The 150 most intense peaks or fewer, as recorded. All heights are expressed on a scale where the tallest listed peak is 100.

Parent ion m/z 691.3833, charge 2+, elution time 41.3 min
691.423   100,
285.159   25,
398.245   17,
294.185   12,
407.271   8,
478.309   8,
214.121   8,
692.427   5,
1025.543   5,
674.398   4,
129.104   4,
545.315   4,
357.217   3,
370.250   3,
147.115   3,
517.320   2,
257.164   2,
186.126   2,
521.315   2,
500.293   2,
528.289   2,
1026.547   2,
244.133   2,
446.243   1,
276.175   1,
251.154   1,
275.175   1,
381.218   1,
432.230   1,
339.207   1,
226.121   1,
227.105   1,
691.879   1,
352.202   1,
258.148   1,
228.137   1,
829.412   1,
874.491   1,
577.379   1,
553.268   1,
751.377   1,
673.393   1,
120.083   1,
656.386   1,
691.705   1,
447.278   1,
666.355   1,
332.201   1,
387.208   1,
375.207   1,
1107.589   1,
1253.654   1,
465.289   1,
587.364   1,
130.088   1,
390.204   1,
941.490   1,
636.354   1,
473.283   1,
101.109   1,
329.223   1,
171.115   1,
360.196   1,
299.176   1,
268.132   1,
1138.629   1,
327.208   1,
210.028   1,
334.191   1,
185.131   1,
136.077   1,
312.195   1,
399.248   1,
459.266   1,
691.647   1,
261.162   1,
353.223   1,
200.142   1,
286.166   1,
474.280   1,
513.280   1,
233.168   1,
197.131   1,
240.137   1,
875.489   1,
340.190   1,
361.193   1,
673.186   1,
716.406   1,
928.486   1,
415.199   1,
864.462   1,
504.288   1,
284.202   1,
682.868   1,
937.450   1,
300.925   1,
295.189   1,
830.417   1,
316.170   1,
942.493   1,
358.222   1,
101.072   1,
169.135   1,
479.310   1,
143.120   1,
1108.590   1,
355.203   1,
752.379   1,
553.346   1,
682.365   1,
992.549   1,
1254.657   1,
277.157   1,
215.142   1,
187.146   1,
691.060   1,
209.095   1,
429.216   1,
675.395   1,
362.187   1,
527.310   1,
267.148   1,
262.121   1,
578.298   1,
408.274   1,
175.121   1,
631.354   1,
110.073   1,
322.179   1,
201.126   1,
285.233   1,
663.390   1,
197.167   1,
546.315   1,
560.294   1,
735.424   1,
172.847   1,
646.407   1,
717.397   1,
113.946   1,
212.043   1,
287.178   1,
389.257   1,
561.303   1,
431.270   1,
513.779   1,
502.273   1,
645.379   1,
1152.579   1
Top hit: KDIPVYLYDQK (prob. 0.99)
Theoretical neutral mass: 1380.7289 Da; Matched intensity: 13%; Precursor neutral mass: 1380.752 Da; Residues whose order the peaks leave open: none
Identified fragments:
mz,ion
147.115,y1+
275.175,y2+
390.204,y3+
553.268,y4+
666.355,y5+
829.412,y6+
928.486,y7+
1025.543,y8+
513.280,y8++
1138.629,y9+
1253.654,y10+
244.133,b2+
357.217,b3+
553.346,b5+
716.406,b6+
992.549,b8+
1107.589,b9+
129.104,y1-H2O+
130.088,y1-NH3+
257.164,y2-H2O+
258.148,y2-NH3+
226.121,b2-H2O+
227.105,b2-NH3+
339.207,b3-H2O+
340.190,b3-NH3+
101.109,a1+
329.223,a3+
682.868,parent-NH3++
101.072,immonium Q
136.077,immonium Y
358.222,b3+ isotope
513.779,y8++ isotope
830.417,y6+ isotope
1026.547,y8+ isotope
1108.590,b9+ isotope
1254.657,y10+ isotope

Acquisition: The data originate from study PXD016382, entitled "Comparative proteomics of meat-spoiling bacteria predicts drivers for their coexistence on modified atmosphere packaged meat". The sample: material: bacterial cells; medium: meat simulation medium; time: exponential growth phase. Digestion: trypsin. Instrument: Q Exactive HF-X, HCD.